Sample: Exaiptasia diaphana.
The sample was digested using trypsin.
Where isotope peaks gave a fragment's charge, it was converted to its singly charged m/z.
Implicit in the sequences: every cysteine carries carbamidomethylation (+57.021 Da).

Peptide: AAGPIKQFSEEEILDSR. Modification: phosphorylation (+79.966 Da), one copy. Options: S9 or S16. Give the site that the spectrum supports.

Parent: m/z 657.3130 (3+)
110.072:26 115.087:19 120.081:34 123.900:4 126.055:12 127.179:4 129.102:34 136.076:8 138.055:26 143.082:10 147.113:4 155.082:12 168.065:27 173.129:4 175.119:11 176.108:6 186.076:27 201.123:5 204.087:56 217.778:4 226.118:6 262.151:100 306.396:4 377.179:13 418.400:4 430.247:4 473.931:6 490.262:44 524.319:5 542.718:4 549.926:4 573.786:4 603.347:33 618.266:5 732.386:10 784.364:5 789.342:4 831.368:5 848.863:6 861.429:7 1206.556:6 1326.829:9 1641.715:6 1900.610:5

Localization to S9 is in line with y2 at 262.151, y4 at 490.262 and y5 at 603.347; localization to S16 is not. S9 is the modified position, so the peptide reads AAGPIKQFS[Phospho]EEEILDSR.

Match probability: 99%
Ions assigned:
175.119 → y1
262.151 → y2
377.179 → y3
490.262 → y4
603.347 → y5
732.386 → y6
861.429 → y7
143.082 → b2
1206.556 → y10-H3PO4
115.087 → a2
155.082 → int GP
226.118 → int AGP
120.081 → imm. F